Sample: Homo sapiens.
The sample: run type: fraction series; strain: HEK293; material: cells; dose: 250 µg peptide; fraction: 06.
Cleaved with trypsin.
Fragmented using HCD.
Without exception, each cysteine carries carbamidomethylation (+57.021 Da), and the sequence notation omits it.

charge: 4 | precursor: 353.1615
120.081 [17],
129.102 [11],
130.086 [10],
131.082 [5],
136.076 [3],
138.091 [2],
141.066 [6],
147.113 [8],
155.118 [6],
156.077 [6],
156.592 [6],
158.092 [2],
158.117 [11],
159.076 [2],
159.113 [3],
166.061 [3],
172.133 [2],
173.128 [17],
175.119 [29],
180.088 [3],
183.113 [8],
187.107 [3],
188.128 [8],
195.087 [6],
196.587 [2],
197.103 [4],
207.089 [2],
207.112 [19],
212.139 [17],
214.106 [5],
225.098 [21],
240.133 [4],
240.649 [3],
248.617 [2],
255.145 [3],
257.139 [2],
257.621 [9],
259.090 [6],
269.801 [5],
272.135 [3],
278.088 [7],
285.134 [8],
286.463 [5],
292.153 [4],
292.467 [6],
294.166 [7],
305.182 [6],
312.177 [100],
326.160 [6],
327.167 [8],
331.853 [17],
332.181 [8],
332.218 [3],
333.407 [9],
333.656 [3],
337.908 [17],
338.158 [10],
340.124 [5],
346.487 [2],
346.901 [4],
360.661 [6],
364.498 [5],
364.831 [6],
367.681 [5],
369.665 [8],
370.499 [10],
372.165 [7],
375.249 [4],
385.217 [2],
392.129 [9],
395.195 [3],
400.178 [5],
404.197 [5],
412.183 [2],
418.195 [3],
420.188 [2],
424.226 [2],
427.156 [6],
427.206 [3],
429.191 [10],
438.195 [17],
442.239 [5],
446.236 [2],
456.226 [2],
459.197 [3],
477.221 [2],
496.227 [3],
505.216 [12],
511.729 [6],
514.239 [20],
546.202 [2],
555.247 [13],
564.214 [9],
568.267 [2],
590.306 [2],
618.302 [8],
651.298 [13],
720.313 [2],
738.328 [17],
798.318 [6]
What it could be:
* [Carbamyl]-GTVSFHSHSDHR: very strong
PTMs: carbamylation on the N-terminus | Calculated monoisotopic mass: 1408.6232 Da | Mass error: -4.5 ppm | Share of listed intensity explained: 43% | Protein match: Cold shock domain-containing protein E1 (CSDE1, O75534) | Organism: Homo sapiens
Ion assignments: 120.081 = Imm-F, 156.592 = y2++, 158.092 = y1-NH3, 175.119 = y1, 214.106 = y3++, 248.617 = y4-H2O++, 257.621 = y4++, 292.467 = y7+++, 294.166 = y2-H2O, 312.177 = y2, 340.124 = int HSD, 360.661 = y6-H2O++, 369.665 = y6++, 370.499 = y9+++, 372.165 = int SFH, 427.156 = int SHSD, 427.206 = y3, 429.191 = y7-H2O++, 438.195 = y7++, 459.197 = int SFHS, 496.227 = y4-H2O, 511.729 = y8++, 514.239 = y4, 555.247 = y9++, 651.298 = y5, 720.313 = y6-H2O, 738.328 = y6